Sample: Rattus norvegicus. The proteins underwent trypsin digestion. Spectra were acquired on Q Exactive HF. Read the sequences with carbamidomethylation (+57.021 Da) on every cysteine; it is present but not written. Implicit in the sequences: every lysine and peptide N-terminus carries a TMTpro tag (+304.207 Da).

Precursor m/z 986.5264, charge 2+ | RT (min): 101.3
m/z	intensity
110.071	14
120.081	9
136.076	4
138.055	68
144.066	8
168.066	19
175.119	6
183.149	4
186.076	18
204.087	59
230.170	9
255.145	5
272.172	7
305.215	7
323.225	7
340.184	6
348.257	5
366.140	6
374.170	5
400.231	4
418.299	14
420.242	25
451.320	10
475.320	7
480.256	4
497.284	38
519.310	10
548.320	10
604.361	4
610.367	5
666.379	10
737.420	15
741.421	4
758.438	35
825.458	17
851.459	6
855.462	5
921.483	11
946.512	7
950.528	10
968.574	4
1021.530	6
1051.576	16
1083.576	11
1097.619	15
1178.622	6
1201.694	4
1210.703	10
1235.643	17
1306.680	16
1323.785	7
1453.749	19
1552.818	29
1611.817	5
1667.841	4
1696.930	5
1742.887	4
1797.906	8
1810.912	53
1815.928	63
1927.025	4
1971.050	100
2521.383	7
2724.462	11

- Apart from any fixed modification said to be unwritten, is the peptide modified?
  No modifications to list.

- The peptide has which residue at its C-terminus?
  R, that is, arginine.

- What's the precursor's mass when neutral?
  1971.038 Da; that is (m/z − 1.00728) times 2.

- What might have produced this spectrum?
  DVFAGGVTPFELYPR
Est. probability: 99%

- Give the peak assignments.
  [(120.08, "immonium F"), (136.08, "immonium Y"), (175.12, "y1"), (255.15, "y2-NH3"), (272.17, "y2"), (305.22, "cleaved tag"), (374.17, "PFE internal"), (420.24, "b1"), (519.31, "b2"), (548.32, "y4"), (666.38, "b3"), (737.42, "b4"), (851.46, "b6"), (921.48, "y7"), (950.53, "b7"), (1051.58, "b8"), (1178.62, "y10"), (1235.64, "y11"), (1306.68, "y12"), (1453.75, "y13"), (1552.82, "y14")]